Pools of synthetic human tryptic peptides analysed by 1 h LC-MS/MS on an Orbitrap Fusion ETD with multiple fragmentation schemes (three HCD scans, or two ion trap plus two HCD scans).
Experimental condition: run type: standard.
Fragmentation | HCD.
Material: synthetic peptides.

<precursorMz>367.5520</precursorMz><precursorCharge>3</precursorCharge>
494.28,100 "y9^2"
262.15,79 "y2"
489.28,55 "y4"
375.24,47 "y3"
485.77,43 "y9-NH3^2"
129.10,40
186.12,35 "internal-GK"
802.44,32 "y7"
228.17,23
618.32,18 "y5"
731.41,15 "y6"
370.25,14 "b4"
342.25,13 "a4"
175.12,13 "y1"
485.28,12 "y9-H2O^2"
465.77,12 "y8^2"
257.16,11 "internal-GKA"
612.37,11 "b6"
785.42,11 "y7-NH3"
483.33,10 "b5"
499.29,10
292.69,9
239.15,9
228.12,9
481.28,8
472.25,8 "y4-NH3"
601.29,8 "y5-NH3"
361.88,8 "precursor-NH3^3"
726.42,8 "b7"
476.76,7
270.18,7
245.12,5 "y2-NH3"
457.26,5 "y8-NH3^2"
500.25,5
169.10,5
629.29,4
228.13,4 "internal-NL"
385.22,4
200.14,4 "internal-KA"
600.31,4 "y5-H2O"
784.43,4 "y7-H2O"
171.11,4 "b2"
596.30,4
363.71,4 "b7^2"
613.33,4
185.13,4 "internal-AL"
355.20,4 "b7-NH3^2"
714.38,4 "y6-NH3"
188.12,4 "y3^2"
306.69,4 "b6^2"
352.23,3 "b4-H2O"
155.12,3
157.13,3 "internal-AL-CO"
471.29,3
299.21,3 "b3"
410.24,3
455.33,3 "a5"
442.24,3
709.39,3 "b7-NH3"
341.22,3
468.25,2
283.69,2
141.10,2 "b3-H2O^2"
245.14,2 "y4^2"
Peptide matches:
#1 LGKALENLSR - 99%
Modified residues: none; Elemental formula: C47H85N15O15; Theoretical neutral mass: 1099.6350 Da; Error: -0.7 ppm; Bonds covered: 9 of 9; Measured neutral mass: 1099.634 Da; Order not fixed by the main ion series: none